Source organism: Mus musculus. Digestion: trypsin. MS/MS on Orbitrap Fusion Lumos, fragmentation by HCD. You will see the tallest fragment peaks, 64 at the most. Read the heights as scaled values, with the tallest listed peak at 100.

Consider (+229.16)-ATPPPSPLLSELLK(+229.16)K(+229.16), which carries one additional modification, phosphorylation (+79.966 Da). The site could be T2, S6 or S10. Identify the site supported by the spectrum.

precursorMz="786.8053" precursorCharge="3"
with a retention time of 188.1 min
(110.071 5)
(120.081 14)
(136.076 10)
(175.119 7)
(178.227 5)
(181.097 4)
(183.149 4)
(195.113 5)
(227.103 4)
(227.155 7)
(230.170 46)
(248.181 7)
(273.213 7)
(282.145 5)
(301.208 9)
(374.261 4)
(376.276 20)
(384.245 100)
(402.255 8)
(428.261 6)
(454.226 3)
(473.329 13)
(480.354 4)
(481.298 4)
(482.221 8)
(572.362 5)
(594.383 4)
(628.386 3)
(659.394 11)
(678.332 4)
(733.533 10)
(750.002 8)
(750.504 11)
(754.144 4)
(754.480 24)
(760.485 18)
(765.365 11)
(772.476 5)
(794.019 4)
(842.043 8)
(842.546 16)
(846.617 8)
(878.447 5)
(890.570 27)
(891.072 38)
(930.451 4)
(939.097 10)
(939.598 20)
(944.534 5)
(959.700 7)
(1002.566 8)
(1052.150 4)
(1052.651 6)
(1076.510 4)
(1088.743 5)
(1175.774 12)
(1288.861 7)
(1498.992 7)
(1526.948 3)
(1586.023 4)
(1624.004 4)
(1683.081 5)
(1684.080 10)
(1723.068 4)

The modification is placed on T2, which gives (+229.16)-AT(+79.97)PPPSPLLSELLK(+229.16)K(+229.16). The fragment evidence, y11 2+ at 842.043, y12 2+ at 890.570 and y13 2+ at 939.097, agrees with T2 but not with S6. For y12 2+ at 890.570, y13 2+ at 939.097 and y6 at 1175.774, T2 gives a match and placement on S10 gives none.

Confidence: 0.99
Peak labels:
376.276  y1
733.533  y2
846.617  y3
959.700  y4
480.354  y4 2+
1088.743  y5
1175.774  y6
1288.861  y7
1498.992  y9
750.002  y9 2+
1586.023  y10
1683.081  y11
842.043  y11 2+
890.570  y12 2+
939.097  y13 2+
301.208  b1
482.221  b2
384.245  b2-H3PO4
481.298  b3-H3PO4
273.213  a1
454.226  a2
754.144  p-H3PO4 3+
195.113  internal PP
282.145  internal PPS
230.170  intact tag
750.504  y9 2+ isotope
842.546  y11 2+ isotope
891.072  y12 2+ isotope
939.598  y13 2+ isotope
1684.080  y11 isotope